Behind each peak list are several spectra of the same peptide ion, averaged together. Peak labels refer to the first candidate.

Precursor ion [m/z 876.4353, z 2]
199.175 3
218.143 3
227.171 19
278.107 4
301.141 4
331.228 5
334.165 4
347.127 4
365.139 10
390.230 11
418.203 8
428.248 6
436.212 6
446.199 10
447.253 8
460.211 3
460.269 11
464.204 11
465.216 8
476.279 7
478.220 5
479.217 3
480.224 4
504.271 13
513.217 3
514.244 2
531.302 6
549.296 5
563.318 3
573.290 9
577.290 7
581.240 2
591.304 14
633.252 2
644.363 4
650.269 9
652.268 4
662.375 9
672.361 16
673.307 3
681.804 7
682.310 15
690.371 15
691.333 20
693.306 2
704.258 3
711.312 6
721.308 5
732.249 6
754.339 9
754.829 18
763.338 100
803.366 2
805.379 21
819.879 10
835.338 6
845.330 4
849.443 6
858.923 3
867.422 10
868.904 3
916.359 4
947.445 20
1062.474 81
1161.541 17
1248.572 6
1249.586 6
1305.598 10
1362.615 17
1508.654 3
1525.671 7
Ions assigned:
ion	m/z
y2	218.143
y3	331.228
y4	460.269
y5	531.302
y6	691.333
y9	947.445
y10	1062.474
y11	1161.541
y12	1248.572
y13	1305.598
y14	1362.615
y14++	681.804
y15	1525.671
y15++	763.338
y16++	819.879
b2	227.171
b3	390.230
b4	447.253
b5	504.271
b6	591.304
b7	690.371
y9-H2O++	465.216
y14-NH3++	673.307
y15-NH3	1508.654
y15-H2O++	754.339
y15-NH3++	754.829
b6-H2O	573.290
b7-H2O	672.361
a2	199.175
a5	476.279
a6	563.318
a7	662.375
p-H2O++	867.422
internal YGG	278.107
internal GGSV	301.141
internal IYG	334.165
internal YGGS	365.139
y12 13C	1249.586
Potential peptides:
1. IIYGGSVN[+0.9840]AANC[+57.0215]AELAK (confident, 99%)
Modifications: deamidation on N8 and carbamidomethylation on C12; Chemical formula: C75H122N20O26S; Monoisotopic mass: 1750.8560 Da; Backbone bonds with an ion: 13 of 16

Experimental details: Taxon: Zea mays. For these spectra the fragmentation method was CID.